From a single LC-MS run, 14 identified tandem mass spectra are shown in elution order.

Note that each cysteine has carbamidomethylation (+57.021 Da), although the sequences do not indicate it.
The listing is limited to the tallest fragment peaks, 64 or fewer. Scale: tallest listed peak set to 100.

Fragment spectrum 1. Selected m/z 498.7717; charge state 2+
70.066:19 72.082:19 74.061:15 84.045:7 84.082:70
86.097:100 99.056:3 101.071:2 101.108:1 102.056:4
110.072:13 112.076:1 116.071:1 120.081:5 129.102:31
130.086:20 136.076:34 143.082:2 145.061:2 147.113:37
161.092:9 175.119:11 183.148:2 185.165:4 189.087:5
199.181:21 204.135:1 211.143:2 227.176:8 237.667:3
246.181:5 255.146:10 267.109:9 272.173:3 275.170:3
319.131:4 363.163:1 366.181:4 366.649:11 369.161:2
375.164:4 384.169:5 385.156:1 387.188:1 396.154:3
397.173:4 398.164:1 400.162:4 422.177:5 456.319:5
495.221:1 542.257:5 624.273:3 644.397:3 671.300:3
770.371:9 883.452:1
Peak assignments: 147.113 (y1 +K), 542.257 (y4 +HEE), 671.300 (y5 +E), 770.371 (y6 +V), 883.452 (y7 +L), 227.176 (b2 +IL), 129.102 (y1-H2O), 130.086 (y1-NH3), 387.188 (y3-H2O), 199.181 (a2), 267.109 (internal EH), 396.154 (internal EHE), 495.221 (internal VEHE), 72.082 (imm V), 84.045 (imm E-H2O), 84.082 (imm K-NH3), 86.097 (imm L/I), 101.108 (imm K), 102.056 (imm E), 110.072 (imm H)
Possible sequences:
1. ILVEHEEK, probability 99%
Measured neutral mass: 995.529 Da

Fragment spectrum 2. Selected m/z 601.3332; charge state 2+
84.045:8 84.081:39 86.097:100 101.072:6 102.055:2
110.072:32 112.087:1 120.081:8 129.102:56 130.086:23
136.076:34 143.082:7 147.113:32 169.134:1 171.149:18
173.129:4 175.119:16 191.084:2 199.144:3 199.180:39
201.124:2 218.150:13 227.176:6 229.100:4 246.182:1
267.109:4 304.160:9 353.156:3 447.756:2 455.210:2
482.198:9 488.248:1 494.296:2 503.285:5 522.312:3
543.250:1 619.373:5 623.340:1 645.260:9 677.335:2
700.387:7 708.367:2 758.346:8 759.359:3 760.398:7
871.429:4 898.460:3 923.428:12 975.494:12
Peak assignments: 147.113 (y1 +K), 218.150 (y2 +A), 494.296 (y4 +YI), 623.340 (y5 +E), 760.398 (y6 +H), 975.494 (y8 +SQ), 488.248 (y8++), 227.176 (b2 +II), 708.367 (b6), 871.429 (b7 +Y), 129.102 (y1-H2O), 130.086 (y1-NH3), 201.124 (y2-NH3), 199.180 (a2), 267.109 (internal HE), 353.156 (internal SQH), 482.198 (internal SQHE), 84.045 (imm E-H2O), 84.081 (imm K-NH3), 86.097 (imm L/I), 101.072 (imm Q), 102.055 (imm E), 110.072 (imm H), 136.076 (imm Y)
Possible sequences:
1. IISQHEYIAK, probability 99%
Measured neutral mass: 1200.652 Da

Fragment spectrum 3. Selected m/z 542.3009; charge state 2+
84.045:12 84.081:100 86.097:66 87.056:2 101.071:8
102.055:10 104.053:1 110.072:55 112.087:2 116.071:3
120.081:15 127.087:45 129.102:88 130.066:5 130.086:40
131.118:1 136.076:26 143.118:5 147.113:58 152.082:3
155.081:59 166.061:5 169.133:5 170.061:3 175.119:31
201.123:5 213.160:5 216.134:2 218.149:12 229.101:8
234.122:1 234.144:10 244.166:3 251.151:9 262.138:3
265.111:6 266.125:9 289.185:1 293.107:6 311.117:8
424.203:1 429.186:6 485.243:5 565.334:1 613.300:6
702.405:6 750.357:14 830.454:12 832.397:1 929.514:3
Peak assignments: 147.113 (y1 +K), 218.149 (y2 +A), 289.185 (y3 +A), 565.334 (y5 +YL), 702.405 (y6 +H), 830.454 (y8 +GA), 929.514 (y9 +V), 155.081 (b2 +GP), 129.102 (y1-H2O), 130.086 (y1-NH3), 201.123 (y2-NH3), 127.087 (a2), 266.125 (internal GAH), 429.186 (internal GAHY), 84.081 (imm K-NH3), 86.097 (imm L/I), 110.072 (imm H), 136.076 (imm Y)
Possible sequences:
1. GPVGAHYLAAK, probability 99%
Measured neutral mass: 1082.587 Da

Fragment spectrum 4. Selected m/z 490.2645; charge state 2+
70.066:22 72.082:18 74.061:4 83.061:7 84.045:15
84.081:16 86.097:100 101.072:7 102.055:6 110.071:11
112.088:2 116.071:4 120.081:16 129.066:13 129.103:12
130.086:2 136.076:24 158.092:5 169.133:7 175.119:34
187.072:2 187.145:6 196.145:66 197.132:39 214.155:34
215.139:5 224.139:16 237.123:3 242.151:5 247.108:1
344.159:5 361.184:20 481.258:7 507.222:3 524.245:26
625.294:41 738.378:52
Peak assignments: 175.119 (y1 +R), 361.184 (y3 +GE), 524.245 (y4 +Y), 625.294 (y5 +T), 738.378 (y6 +L), 242.151 (b2 +QI), 158.092 (y1-NH3), 344.159 (y3-NH3), 507.222 (y4-NH3), 224.139 (b2-H2O), 101.072 (a1), 214.155 (a2), 481.258 (p-H2O++), 187.072 (internal GE), 187.145 (internal LT-CO), 215.139 (internal LT), 74.061 (imm T), 84.045 (imm E-H2O), 86.097 (imm L/I), 102.055 (imm E), 112.088 (imm R-NH3), 136.076 (imm Y)
Possible sequences:
1. QILTYGER, probability 99%
Measured neutral mass: 978.514 Da

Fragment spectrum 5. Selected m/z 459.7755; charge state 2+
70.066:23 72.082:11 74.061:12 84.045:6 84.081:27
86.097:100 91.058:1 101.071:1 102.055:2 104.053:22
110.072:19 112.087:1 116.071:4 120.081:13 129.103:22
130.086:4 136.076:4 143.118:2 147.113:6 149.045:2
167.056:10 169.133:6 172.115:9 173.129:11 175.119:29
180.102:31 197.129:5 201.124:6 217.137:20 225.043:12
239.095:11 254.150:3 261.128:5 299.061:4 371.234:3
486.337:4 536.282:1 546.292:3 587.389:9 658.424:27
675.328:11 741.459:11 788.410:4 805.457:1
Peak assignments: 175.119 (y1 +R), 486.337 (y4 +VIV), 587.389 (y5 +T), 658.424 (y6 +A), 805.457 (y7 +M(ox)), 261.128 (b2 +IM(ox)), 741.459 (y7-CH4SO), 197.129 (b2-CH4SO), 173.129 (internal TV-CO), 201.124 (internal TV), 72.082 (imm V), 74.061 (imm T), 86.097 (imm L/I), 104.053 (imm M), 112.087 (imm R-NH3)
Possible sequences:
1. IM(ox)ATVIVR, probability 99%
Measured neutral mass: 917.536 Da

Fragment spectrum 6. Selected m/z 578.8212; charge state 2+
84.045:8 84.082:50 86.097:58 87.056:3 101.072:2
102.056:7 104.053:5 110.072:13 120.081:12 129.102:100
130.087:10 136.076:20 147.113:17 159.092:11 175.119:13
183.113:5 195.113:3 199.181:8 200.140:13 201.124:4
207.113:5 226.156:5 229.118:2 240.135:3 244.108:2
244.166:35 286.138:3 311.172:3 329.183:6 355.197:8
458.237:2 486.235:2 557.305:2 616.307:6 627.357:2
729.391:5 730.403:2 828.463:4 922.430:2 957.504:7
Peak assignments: 147.113 (y1 +K), 244.166 (y2 +P), 616.307 (y5 +GWE), 729.391 (y6 +L), 828.463 (y7 +V), 957.504 (y8 +E), 200.140 (b2 +AK), 329.183 (b3 +E), 129.102 (y1-H2O), 130.087 (y1-NH3), 226.156 (y2-H2O), 355.197 (y3-H2O), 183.113 (b2-NH3), 311.172 (b3-H2O), 201.124 (internal EV-CO), 229.118 (internal EV), 244.108 (internal GW), 486.235 (internal LGWE), 84.045 (imm E-H2O), 84.082 (imm K-NH3), 86.097 (imm L/I), 102.056 (imm E), 159.092 (imm W)
Possible sequences:
1. AKEVLGWEPK, probability 99%
Measured neutral mass: 1155.628 Da

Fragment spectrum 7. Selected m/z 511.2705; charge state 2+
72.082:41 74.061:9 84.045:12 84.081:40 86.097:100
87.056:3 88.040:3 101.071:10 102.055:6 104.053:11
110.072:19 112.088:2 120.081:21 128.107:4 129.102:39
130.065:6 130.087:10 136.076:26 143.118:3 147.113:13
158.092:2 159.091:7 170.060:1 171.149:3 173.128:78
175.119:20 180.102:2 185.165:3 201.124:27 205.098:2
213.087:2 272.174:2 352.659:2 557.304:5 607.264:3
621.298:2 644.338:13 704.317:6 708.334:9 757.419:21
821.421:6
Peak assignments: 175.119 (y1 +R), 621.298 (y5), 708.334 (y6 +S), 821.421 (y7 +L), 201.124 (b2 +TV), 158.092 (y1-NH3), 557.304 (y5-CH4SO), 644.338 (y6-CH4SO), 757.419 (y7-CH4SO), 74.061 (a1), 173.128 (a2), 72.082 (imm V), 84.045 (imm E-H2O), 86.097 (imm L/I), 102.055 (imm E), 104.053 (imm M), 112.088 (imm R-NH3)
Possible sequences:
1. TVLSGLM(ox)ER, probability 98%
Measured neutral mass: 1020.526 Da

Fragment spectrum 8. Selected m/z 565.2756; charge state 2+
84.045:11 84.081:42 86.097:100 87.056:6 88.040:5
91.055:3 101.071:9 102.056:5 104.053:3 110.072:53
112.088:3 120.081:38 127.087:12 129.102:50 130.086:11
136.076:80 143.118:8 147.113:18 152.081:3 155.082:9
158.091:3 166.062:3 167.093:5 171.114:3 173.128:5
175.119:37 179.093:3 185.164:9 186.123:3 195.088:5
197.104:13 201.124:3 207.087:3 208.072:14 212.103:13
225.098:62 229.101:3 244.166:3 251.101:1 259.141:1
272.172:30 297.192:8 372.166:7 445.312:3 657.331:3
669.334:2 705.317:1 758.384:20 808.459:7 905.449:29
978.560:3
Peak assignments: 175.119 (y1 +R), 657.331 (y5), 758.384 (y6 +T), 905.449 (y7 +F), 225.098 (b2 +SH), 372.166 (b3 +F), 158.091 (y1-NH3), 259.141 (y2-NH3), 207.087 (b2-H2O), 197.104 (a2), 110.072 (imm H), 112.088 (imm R-NH3), 120.081 (imm F), 136.076 (imm Y)
Possible sequences:
1. SHFTAYFTR, probability 99%
Measured neutral mass: 1128.537 Da

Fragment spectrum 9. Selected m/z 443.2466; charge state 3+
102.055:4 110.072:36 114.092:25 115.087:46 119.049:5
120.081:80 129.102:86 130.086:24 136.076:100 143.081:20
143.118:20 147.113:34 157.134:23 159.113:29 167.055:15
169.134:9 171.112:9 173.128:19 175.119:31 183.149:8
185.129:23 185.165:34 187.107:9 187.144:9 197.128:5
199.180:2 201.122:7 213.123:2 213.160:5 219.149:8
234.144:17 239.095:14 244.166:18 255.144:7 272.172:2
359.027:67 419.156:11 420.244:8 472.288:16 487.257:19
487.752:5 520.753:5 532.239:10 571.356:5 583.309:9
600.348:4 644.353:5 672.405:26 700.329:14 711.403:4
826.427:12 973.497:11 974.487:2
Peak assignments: 147.113 (y1 +K), 234.144 (y2 +S), 420.244 (y4 +SV), 583.309 (y5 +Y), 711.403 (y6 +K), 826.427 (y7 +D), 973.497 (y8 +F), 487.257 (y8++), 143.081 (b2 +AA), 129.102 (y1-H2O), 130.086 (y1-NH3), 115.087 (a2), 120.081 (imm F), 136.076 (imm Y)
Possible sequences:
1. AALVFDKYSVSK, probability 99%
Measured neutral mass: 1326.718 Da

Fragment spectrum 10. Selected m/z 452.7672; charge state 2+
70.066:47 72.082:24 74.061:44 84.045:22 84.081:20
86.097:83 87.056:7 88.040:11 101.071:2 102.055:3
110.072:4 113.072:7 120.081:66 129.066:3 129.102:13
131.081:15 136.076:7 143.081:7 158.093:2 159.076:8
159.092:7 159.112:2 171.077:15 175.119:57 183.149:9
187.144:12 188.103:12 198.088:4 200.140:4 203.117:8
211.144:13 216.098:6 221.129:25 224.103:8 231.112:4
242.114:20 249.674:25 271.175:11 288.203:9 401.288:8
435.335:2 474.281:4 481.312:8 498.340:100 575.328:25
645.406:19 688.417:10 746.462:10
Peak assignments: 175.119 (y1 +R), 288.203 (y2 +I), 401.288 (y3 +L), 498.340 (y4 +P), 249.674 (y4++), 645.406 (y5 +F), 746.462 (y6 +T), 159.076 (b2 +AS), 158.093 (y1-NH3), 271.175 (y2-NH3), 481.312 (y4-NH3), 242.114 (b3-H2O), 131.081 (a2), 183.149 (internal PL-CO), 211.144 (internal PL), 70.066 (imm P), 74.061 (imm T), 86.097 (imm L/I), 120.081 (imm F)
Possible sequences:
1. ASTFPLIR, probability 99%
Measured neutral mass: 903.520 Da

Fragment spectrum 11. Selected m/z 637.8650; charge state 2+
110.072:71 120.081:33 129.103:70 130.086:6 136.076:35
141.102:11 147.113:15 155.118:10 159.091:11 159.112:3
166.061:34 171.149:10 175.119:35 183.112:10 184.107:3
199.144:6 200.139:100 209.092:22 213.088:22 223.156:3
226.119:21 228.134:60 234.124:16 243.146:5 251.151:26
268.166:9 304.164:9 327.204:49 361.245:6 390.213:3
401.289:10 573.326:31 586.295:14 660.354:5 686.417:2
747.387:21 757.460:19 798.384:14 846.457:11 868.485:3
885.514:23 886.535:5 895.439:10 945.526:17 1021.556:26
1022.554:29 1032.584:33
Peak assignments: 175.119 (y1 +R), 401.289 (y3 +IL), 686.417 (y6 +AVD), 757.460 (y7 +A), 885.514 (y8 +Q), 1032.584 (y9 +F), 243.146 (b2 +NK), 390.213 (b3 +F), 660.354 (b6 +QAA), 868.485 (y8-NH3), 226.119 (b2-NH3), 120.081 (imm F)
Possible sequences:
1. NKFQAAVDILR, probability 98%
Measured neutral mass: 1273.715 Da
Probable second peptide in the scan: NLVVVSSPDLTK/2 at m/z 636.37, with 147.113 (y1), 228.134 (b2), 327.204 (b3), 361.245 (y3), 573.326 (y5), 747.387 (y7), 846.457 (y8), 945.526 (y9)

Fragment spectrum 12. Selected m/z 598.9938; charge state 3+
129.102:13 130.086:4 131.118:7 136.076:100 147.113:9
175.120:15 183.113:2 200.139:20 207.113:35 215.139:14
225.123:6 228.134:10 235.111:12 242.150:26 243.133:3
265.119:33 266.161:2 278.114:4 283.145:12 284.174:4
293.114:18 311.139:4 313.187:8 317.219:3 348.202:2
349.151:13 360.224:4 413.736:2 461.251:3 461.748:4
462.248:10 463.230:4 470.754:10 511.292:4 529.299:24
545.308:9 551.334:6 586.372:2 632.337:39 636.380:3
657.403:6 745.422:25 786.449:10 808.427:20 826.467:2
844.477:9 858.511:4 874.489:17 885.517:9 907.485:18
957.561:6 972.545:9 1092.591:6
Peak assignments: 147.113 (y1 +K), 284.174 (y2 +H), 874.489 (y7), 511.292 (y8++ +F), 1092.591 (y9 +A), 235.111 (b2 +AY), 349.151 (b3 +N), 129.102 (y1-H2O), 130.086 (y1-NH3), 266.161 (y2-H2O), 207.113 (a2), 313.187 (internal LQA), 348.202 (internal PHL), 463.230 (internal PHLD), 136.076 (imm Y)
Possible sequences:
1. AYNILQAFPHLDKHK, probability 99%
Measured neutral mass: 1793.960 Da
Probable second peptide in the scan: YFVEAGAIAVR/2 at m/z 598.33, with 175.120 (y1), 311.139 (b2), 586.372 (y6), 657.403 (y7), 786.449 (y8), 885.517 (y9)

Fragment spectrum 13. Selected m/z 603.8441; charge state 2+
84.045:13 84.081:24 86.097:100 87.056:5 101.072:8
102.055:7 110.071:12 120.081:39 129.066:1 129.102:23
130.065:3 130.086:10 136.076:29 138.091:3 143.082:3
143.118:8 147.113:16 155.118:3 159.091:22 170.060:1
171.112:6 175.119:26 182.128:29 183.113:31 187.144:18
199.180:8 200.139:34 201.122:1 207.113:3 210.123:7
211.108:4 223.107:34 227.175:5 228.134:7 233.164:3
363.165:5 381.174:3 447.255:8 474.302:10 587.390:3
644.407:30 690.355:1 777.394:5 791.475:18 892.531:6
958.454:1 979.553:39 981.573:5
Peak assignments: 175.119 (y1 +R), 474.302 (y4 +SLV), 587.390 (y5 +L), 644.407 (y6 +G), 791.475 (y7 +F), 892.531 (y8 +T), 979.553 (y9 +S), 228.134 (b2 +QV), 210.123 (b2-H2O), 211.108 (b2-NH3), 101.072 (a1), 200.139 (a2), 143.118 (internal GL-CO), 171.112 (internal GL), 183.113 (internal LS-H2O), 201.122 (internal LS), 84.045 (imm Q-NH3), 86.097 (imm L/I), 120.081 (imm F)
Possible sequences:
1. QVSTFGLSLVR, probability 99%
Measured neutral mass: 1205.674 Da

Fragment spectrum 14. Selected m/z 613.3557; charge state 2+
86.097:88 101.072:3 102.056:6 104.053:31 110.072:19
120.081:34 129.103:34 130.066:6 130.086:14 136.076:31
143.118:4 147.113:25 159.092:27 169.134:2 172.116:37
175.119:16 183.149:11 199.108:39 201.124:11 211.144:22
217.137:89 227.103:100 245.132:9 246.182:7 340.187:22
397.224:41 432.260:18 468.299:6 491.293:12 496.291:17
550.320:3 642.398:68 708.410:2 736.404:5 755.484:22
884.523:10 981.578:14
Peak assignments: 147.113 (y1 +K), 246.182 (y2 +V), 432.260 (y3 +W), 642.398 (y5 +PL), 755.484 (y6 +I), 884.523 (y7 +E), 981.578 (y8 +P), 491.293 (y8++), 245.132 (b2 +ML), 129.103 (y1-H2O), 130.086 (y1-NH3), 217.137 (a2), 183.149 (internal LP-CO), 199.108 (internal PE-CO), 211.144 (internal LP), 227.103 (internal PE), 340.187 (internal LPE), 397.224 (internal PLW), 496.291 (internal PLWV), 550.320 (internal PEIPL), 736.404 (internal PEIPLW), 86.097 (imm L/I), 102.056 (imm E), 104.053 (imm M), 159.092 (imm W)
Possible sequences:
1. MLPEIPLWVK, probability 99%
Measured neutral mass: 1224.697 Da

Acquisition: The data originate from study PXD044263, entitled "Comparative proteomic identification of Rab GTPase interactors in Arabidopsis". The sample originates from Arabidopsis thaliana. Conditions of this sample: strain: Col-0; material: roots; treatment: naphthyl acetic acid; dose: 5 µM; time: 3 days after treatment (17 days growth); medium: 0.3x Murashige and Skoog, 1% sucrose, liquid; extract: anti-GFP co-immunoprecipitation of crosslinked microsomes. Digestion protease: trypsin. Instrument used: Q Exactive.